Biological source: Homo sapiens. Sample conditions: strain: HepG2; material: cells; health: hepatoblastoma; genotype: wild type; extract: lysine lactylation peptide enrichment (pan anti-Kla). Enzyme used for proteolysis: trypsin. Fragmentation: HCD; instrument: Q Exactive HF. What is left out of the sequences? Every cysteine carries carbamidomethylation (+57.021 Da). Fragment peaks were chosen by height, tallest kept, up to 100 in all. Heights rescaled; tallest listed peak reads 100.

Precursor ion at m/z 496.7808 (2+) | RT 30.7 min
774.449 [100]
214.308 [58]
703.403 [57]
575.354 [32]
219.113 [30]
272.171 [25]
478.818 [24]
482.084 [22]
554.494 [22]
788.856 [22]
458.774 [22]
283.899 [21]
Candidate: AFAQKSNVK
Estimated confidence: 0.70
Alternatives: AFAQK[Lactyl]ISR, probability 0.10; other, probability 0.20
More than one sequence is compatible with the scan.
Measured neutral mass: 991.547 Da
Fragment annotation for the leading candidate:
ion	m/z
b2	219.113
y5	575.354
y6	703.403
y7	774.449